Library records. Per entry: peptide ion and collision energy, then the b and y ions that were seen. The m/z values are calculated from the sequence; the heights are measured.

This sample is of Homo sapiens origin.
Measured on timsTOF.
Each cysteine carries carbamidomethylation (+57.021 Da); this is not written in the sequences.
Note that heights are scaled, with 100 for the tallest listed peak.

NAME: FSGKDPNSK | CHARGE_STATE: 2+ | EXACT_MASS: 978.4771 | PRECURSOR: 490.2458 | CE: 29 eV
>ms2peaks
445.24, 56% = y4; 535.25, 42% = b5; 560.27, 100% = y5; 745.38, 91% = y7; 746.35, 65% = b7; 832.42, 89% = y8
END

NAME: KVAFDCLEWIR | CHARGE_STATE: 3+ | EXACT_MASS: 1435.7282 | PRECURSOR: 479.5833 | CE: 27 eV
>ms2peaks
288.20, 38% = y2; 446.28, 47% = b4; 474.28, 60% = y3; 561.30, 67% = b5; 603.32, 100% = y4; 716.41, 36% = y5; 721.33, 39% = b6; 834.42, 62% = b7; 876.44, 15% = y6; 991.47, 48% = y7
END

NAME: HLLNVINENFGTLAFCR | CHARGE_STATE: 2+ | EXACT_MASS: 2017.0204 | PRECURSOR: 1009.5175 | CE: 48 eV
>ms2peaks
335.15, 100% = y2; 364.23, 29% = b3; 478.28, 71% = b4; 553.26, 84% = y4; 577.35, 98% = b5; 666.34, 10% = y5; 690.43, 59% = b6; 767.39, 27% = y6; 824.41, 86% = y7; 933.52, 63% = b8;
1085.52, 58% = y9; 1328.61, 63% = y11; 1441.69, 52% = y12
END

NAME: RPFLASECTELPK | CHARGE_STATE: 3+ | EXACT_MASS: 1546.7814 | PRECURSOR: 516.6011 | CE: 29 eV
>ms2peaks
357.25, 10% = y3; 401.22, 31% = b7++; 401.23, 77% = b3; 514.31, 85% = b4; 585.35, 100% = b5; 587.34, 13% = y5; 672.38, 63% = b6; 701.35, 61% = b12++; 747.37, 65% = y6; 801.43, 12% = b7;
963.45, 22% = y8
END

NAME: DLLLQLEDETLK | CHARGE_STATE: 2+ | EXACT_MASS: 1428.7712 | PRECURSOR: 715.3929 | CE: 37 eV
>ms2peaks
229.12, 57% = b2; 342.20, 85% = b3; 361.24, 49% = y3; 455.29, 14% = b4; 490.29, 100% = y4; 583.34, 59% = b5; 605.31, 87% = y5; 696.43, 45% = b6; 734.36, 90% = y6; 847.44, 35% = y7;
940.50, 22% = b8; 975.50, 70% = y8; 1088.58, 46% = y9; 1201.67, 42% = y10
END